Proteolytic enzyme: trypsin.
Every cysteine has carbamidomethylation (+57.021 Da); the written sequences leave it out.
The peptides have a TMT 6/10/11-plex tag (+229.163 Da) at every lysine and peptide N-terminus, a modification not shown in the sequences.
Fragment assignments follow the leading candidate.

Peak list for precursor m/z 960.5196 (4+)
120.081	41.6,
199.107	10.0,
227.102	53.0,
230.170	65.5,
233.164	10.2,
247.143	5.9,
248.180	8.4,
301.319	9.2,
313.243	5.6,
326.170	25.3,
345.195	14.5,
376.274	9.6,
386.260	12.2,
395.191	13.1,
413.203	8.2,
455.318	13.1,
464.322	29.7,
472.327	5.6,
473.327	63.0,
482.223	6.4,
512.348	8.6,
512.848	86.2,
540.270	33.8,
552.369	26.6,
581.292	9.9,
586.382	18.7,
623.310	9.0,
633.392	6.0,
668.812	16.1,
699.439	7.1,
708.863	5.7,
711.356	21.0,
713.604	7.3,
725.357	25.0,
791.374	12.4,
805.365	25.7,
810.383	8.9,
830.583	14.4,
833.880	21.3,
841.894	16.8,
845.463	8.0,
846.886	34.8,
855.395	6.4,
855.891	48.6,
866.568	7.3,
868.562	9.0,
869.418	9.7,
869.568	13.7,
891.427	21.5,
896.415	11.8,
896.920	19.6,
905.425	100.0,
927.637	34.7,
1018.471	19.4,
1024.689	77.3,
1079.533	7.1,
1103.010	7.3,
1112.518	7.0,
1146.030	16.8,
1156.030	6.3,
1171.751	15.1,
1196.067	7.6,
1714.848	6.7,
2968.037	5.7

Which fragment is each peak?
ion	m/z
y1 +K	376.27
y2 +P	473.33
y3 +K	830.58
y4 +P	927.64
y4^2	464.32
y5 +P	1024.69
y5^2	512.85
y6 +F	1171.75
y6^2	586.38
b1 +D	345.20
b5	1079.53
b5^2	540.27
b7^2 +PC	668.81
b8^2 +I	725.36
b9^2 +C	805.37
b10^2 +T	855.89
b11^2 +V	905.43
b13^2 +PE	1018.47
y2-H2O	455.32
b10-H2O^2	846.89
b11-H2O^2	896.42
b11-NH3^2	896.92
b15-NH3^2	1103.01
b16-H2O^2	1146.03
b17-NH3^2	1196.07
internal PE-CO	199.11
internal PE	227.10
internal VF	247.14
internal VPE	326.17
internal PEVS	413.20
internal PPK	552.37
internal FPPK	699.44
imm. F	120.08
whole tag	230.17

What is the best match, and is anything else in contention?
1. DCGCKPCICTVPEVSSVFIFPPKPK (high)

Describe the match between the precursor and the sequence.
The theoretical value, m/z 960.5189, yields a relative error of +0.7 ppm.

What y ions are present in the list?
y1, y2, y3, y4, y5 and y6.